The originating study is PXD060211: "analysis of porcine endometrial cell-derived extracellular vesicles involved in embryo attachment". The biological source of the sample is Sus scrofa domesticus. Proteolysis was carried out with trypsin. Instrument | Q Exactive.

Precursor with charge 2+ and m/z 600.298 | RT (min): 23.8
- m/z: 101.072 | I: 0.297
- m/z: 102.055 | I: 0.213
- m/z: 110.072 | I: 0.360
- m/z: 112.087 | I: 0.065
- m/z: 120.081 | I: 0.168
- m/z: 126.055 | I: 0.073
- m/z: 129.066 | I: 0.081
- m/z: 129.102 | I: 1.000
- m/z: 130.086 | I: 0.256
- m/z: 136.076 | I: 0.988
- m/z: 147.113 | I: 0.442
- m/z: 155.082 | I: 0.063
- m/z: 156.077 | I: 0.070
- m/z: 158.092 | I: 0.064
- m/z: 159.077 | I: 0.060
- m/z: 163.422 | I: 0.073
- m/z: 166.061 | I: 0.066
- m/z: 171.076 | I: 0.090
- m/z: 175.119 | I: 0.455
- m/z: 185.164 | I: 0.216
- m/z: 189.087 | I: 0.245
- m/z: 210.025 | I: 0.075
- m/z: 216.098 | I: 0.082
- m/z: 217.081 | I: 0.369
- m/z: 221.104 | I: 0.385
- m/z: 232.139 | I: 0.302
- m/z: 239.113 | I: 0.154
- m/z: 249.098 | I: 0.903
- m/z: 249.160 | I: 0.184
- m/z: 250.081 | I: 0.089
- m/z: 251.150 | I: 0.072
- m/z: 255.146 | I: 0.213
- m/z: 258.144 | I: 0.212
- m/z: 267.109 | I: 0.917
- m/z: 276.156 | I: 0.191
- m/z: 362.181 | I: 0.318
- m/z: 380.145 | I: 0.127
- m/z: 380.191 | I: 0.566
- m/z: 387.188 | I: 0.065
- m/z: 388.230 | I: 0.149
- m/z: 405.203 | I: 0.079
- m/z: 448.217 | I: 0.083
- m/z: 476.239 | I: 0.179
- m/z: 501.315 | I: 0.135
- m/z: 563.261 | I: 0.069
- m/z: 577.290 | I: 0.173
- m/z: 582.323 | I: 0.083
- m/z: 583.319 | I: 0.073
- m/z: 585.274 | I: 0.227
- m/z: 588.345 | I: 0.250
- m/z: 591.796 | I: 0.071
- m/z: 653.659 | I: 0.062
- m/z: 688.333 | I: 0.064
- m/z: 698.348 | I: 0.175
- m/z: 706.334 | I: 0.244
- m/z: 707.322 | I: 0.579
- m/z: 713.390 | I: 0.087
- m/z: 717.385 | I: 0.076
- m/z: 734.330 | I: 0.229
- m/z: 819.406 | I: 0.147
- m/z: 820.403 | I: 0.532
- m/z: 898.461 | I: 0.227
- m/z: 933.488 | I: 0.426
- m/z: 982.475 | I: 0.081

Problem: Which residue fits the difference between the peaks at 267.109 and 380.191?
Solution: The observed gap, 113.082, agrees with the residue mass of leucine or isoleucine (L/I), 113.084.

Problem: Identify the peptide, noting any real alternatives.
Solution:
1. EHLLGSSAEEK (firm, 99%)

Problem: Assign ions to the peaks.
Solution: {"a1": 102.06, "imm(H)": 110.07, "y1-H2O": 129.10, "y1-NH3": 130.09, "y1": 147.11, "int(SA)": 159.08, "a2": 239.11, "b2-H2O": 249.10, "int(HL)": 251.15, "y2-H2O": 258.14, "b2": 267.11, "y2": 276.16, "b3-H2O": 362.18, "b3": 380.19, "y3-H2O": 387.19, "y3": 405.20, "y4": 476.24, "y5": 563.26, "parent-NH3^2": 591.80, "y7": 707.32, "y8": 820.40, "y9": 933.49}

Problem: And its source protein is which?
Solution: Eukaryotic translation elongation factor 1 epsilon 1 (A0A8D1ELH6), residues 58 to 68 (other genes whose proteins hold it: 9).

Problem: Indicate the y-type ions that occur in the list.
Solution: y1, y2, y3, y4, y5, y7, y8 and y9.

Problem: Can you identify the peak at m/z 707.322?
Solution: The peak at m/z 707.322 is the ion y7, which here means the last 7 residues (GSSAEEK), charge 1+.